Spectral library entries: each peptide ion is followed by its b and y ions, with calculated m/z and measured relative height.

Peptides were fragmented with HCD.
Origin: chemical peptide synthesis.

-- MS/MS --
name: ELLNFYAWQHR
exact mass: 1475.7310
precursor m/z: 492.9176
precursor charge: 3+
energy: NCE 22
|Peak|mz|Height|annotation|
|:---|:---|:---|:---|
|1|175.119|2|y(1)|
|2|243.134|6|b(2)|
|3|312.178|3|y(2)|
|4|313.662|4|y(4) 2+|
|5|349.180|10|y(5) 2+|
|6|430.712|31|y(6) 2+|
|7|440.236|5|y(3)|
|8|504.246|53|y(7) 2+|
|9|561.267|100|y(8) 2+|
|10|617.809|57|y(9) 2+|
|11|626.316|7|y(4)|
|12|674.352|3|y(10) 2+|
|13|697.353|9|y(5)|
|14|860.416|4|y(6)|

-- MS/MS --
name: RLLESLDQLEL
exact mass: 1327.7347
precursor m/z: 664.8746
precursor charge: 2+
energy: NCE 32
|Peak|mz|Height|annotation|
|:---|:---|:---|:---|
|1|132.102|10|y(1)|
|2|261.145|5|y(2)|
|3|270.192|2|b(2)|
|4|356.721|3|b(6) 2+|
|5|374.229|2|y(3)|
|6|383.277|6|b(3)|
|7|414.235|12|b(7) 2+|
|8|478.264|4|b(8) 2+|
|9|512.319|18|b(4)|
|10|534.806|6|b(9) 2+|
|11|599.351|18|b(5)|
|12|712.435|32|b(6)|
|13|827.462|52|b(7)|
|14|955.521|100|b(8)|
|15|1068.605|40|b(9)|
|16|1197.647|12|b(10)|

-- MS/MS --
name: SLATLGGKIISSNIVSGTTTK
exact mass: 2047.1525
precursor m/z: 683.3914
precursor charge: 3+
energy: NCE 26
|Peak|mz|Height|annotation|
|:---|:---|:---|:---|
|1|147.113|2|y(1)|
|2|201.123|38|b(2)|
|3|248.160|2|y(2)|
|4|272.160|17|b(3)|
|5|349.208|3|y(3)|
|6|373.208|17|b(4)|
|7|486.292|4|b(5)|
|8|507.277|14|y(5)|
|9|594.309|58|y(6)|
|10|604.330|3|y(12) 2+|
|11|621.856|8|b(13) 2+|
|12|678.398|10|b(14) 2+|
|13|693.378|100|y(7)|
|14|724.920|2|y(14) 2+|
|15|728.430|3|b(8)|
|16|753.430|14|y(15) 2+|
|17|781.941|67|y(16) 2+|
|18|806.462|18|y(8)|
|19|838.483|36|y(17) 2+|
|20|841.514|18|b(9)|
|21|889.007|44|y(18) 2+|
|22|920.505|12|y(9)|
|23|924.525|72|y(19) 2+|
|24|954.598|14|b(10)|
|25|1007.537|10|y(10)|
|26|1041.630|3|b(11)|
|27|1094.569|24|y(11)|
|28|1207.653|13|y(12)|
|29|1242.705|21|b(13)|
|30|1320.737|6|y(13)|

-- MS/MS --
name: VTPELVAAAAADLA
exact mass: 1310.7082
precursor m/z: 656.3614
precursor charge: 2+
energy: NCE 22
|Peak|mz|Height|annotation|
|:---|:---|:---|:---|
|1|201.123|33|b(2)|
|2|203.139|59|y(2)|
|3|318.166|12|y(3)|
|4|389.203|15|y(4)|
|5|460.240|38|y(5)|
|6|531.277|43|y(6)|
|7|540.303|31|b(5)|
|8|602.314|20|y(7)|
|9|639.371|100|b(6)|
|10|673.352|60|y(8)|
|11|710.408|29|b(7)|
|12|772.420|9|y(9)|
|13|781.445|48|b(8)|
|14|852.483|46|b(9)|
|15|923.520|32|b(10)|
|16|994.557|18|b(11)|
|17|1111.599|8|y(12)|

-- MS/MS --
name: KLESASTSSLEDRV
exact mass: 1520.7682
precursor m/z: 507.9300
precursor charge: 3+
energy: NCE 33
|Peak|mz|Height|annotation|
|:---|:---|:---|:---|
|1|118.086|14|y(1)|
|2|195.111|2|y(3) 2+|
|3|242.186|4|b(2)|
|4|274.187|14|y(2)|
|5|308.669|2|b(6) 2+|
|6|316.174|8|y(5) 2+|
|7|359.690|3|y(6) 2+|
|8|371.229|4|b(3)|
|9|389.214|34|y(3)|
|10|402.709|4|b(8) 2+|
|11|403.206|3|y(7) 2+|
|12|518.257|100|y(4)|
|13|529.298|16|b(5)|
|14|616.330|14|b(6)|
|15|631.341|39|y(5)|
|16|702.852|2|b(13) 2+|
|17|717.378|10|b(7)|
|18|718.373|43|y(6)|
|19|804.410|10|b(8)|
|20|805.405|23|y(7)|
|21|891.442|7|b(9)|
|22|906.453|3|y(8)|

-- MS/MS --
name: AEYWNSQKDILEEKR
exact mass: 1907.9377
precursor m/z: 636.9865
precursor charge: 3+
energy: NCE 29
|Peak|mz|Height|annotation|
|:---|:---|:---|:---|
|1|175.119|14|y(1)|
|2|201.087|49|b(2)|
|3|303.214|22|y(2)|
|4|337.695|7|y(5) 2+|
|5|364.150|13|b(3)|
|6|394.237|6|y(6) 2+|
|7|432.257|13|y(3)|
|8|451.751|1|y(7) 2+|
|9|515.798|5|y(8) 2+|
|10|550.230|4|b(4)|
|11|561.299|30|y(4)|
|12|561.746|5|b(9) 2+|
|13|579.828|4|y(9) 2+|
|14|623.344|22|y(10) 2+|
|15|674.383|36|y(5)|
|16|680.365|63|y(11) 2+|
|17|773.405|68|y(12) 2+|
|18|787.467|12|y(6)|
|19|854.936|100|y(13) 2+|
|20|902.494|19|y(7)|
|21|919.458|11|y(14) 2+|
|22|1030.589|11|y(8)|
|23|1122.485|9|b(9)|
|24|1158.648|3|y(9)|
|25|1235.569|4|b(10)|
|26|1245.680|5|y(10)|
|27|1359.723|4|y(11)|

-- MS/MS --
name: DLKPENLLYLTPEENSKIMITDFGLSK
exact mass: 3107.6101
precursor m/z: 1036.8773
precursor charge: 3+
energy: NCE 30
|Peak|mz|Height|annotation|
|:---|:---|:---|:---|
|1|147.113|20|y(1)|
|2|229.118|13|b(2)|
|3|234.145|60|y(2)|
|4|347.229|7|y(3)|
|5|357.213|7|b(3)|
|6|404.250|47|y(4)|
|7|551.319|100|y(5)|
|8|583.309|7|b(5)|
|9|666.346|20|y(6)|
|10|767.393|60|y(7)|
|11|791.911|7|y(14) 2+|
|12|810.436|27|b(7)|
|13|880.477|53|y(8)|
|14|904.959|87|y(16) 2+|
|15|923.520|40|b(8)|
|16|955.482|60|y(17) 2+|
|17|1011.518|93|y(9)|
|18|1086.583|27|b(9)|
|19|1093.556|33|y(19) 2+|
|20|1124.602|73|y(10)|
|21|1150.098|20|y(20) 2+|
|22|1199.667|27|b(10)|
|23|1252.697|13|y(11)|
|24|1300.715|40|b(11)|
|25|1339.729|13|y(12)|
|26|1376.709|47|y(24) 2+|
|27|1808.910|13|y(16)|